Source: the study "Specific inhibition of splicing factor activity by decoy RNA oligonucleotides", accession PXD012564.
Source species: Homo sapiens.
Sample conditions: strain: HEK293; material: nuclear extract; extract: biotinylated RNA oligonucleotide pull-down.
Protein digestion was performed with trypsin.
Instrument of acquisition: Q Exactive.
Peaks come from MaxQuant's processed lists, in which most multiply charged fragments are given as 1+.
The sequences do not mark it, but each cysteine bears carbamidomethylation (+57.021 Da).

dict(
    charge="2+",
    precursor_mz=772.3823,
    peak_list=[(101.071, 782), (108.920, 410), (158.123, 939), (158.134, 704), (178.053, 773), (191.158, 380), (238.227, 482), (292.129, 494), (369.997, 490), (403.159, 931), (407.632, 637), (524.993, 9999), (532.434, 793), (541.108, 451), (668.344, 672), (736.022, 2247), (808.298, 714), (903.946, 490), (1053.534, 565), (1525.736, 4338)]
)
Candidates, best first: {"QYQAGQTVTCFLK": "90%"}
Molecular formula: C68H106N18O21S | Precursor error: -0.0 ppm | Matched intensity: 13% | Bonds covered: 3 of 12 | Protein: Protein RRP5 homolog (PDCD11, Q14690) | Location: 1145-1157 | Taxon: Homo sapiens | Precursor neutral mass: 1542.750 Da
Peaks accounted for:
- a1, 101.071
- b2, 292.129
- b3-NH3, 403.159
- y5, 668.344
- y9, 1053.534